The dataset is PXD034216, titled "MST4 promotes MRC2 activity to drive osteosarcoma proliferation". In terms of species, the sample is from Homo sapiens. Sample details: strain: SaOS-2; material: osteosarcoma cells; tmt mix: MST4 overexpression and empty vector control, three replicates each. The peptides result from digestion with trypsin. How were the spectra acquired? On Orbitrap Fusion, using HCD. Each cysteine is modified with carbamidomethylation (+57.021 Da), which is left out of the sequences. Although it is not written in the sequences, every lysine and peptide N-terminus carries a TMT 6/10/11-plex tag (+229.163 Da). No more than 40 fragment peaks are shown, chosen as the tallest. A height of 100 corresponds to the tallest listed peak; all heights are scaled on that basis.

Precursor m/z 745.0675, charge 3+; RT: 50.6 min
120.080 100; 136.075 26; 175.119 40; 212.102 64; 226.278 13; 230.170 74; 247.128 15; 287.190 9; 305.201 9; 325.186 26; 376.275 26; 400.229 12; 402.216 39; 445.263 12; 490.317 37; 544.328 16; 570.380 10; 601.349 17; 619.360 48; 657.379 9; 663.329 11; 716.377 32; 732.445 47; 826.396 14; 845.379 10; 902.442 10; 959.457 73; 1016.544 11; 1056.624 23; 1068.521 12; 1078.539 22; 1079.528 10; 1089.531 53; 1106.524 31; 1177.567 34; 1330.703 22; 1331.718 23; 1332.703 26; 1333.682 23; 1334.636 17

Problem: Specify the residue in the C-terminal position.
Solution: K = lysine.

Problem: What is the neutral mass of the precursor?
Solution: Computed: 2232.181 Da. Method: (m/z − 1.00728) × 3.

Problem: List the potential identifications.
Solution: TNVGDEGGFAPNILENK [99%]

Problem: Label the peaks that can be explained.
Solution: 376.275 (y1), 490.317 (y2), 619.360 (y3), 732.445 (y4), 1056.624 (y7), 445.263 (b2), 544.328 (b3), 601.349 (b4), 716.377 (b5), 902.442 (b7), 959.457 (b8), 1106.524 (b9), 1177.567 (b10), 657.379 (y10-H2O 2+), 1078.539 (a9), 212.102 (internal PN), 325.186 (internal PNI), 120.080 (immonium F), 230.170 (tag ion)

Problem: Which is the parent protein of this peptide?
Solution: Alpha-enolase (ENO1, P06733), residues 205 to 221.

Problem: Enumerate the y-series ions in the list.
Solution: y1, y2, y3, y4 and y7.